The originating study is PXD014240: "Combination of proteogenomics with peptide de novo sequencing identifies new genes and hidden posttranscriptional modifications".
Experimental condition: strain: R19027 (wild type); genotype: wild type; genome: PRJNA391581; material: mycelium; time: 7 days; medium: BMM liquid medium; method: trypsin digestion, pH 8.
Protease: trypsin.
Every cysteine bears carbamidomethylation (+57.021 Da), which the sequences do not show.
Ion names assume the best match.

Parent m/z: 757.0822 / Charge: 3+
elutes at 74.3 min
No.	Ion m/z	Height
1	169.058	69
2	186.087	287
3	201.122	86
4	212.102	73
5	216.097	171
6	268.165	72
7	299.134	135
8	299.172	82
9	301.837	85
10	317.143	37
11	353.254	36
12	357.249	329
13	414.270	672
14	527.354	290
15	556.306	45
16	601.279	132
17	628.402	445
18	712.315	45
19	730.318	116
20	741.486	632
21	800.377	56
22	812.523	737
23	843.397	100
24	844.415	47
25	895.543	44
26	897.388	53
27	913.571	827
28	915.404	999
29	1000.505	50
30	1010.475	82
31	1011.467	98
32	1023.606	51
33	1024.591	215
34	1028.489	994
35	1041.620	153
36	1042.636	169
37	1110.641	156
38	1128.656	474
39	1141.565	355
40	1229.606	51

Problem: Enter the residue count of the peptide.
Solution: It contains 21 residues.

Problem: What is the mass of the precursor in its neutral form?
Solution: Mass (neutral) 2268.225 Da, computed as (m/z − 1.00728) × 3.

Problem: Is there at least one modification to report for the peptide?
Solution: Nope.

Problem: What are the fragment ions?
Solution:
y3 +PLK: 357.249
y4 +G: 414.270
y5 +L: 527.354
y6 +T: 628.402
y7 +L: 741.486
y8 +A: 812.523
y9 +T: 913.571
y10 +Q: 1041.620
y11 +S: 1128.656
b2 +GQ: 186.087
b3 +L: 299.172
b5 +EK: 556.306
b7 +DE: 800.377
b8 +D: 915.404
b9 +I: 1028.489
b10 +L: 1141.565
y11-H2O: 1110.641
b2-NH3: 169.058
b8-H2O: 897.388
b9-H2O: 1010.475
b9-NH3: 1011.467
int. LS: 201.122
int. SQ: 216.097
int. LGP: 268.165
int. SQT-H2O: 299.134
int. SQT: 317.143

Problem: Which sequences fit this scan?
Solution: GQLEKDEDILSQTALTLGPLK
Posterior probability: 99%
Other possibilities: none in contention

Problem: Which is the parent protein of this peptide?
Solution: Ubiquitin carboxyl-terminal hydrolase (SMACR_00977, A0A8S8ZP99), residues 212 to 232.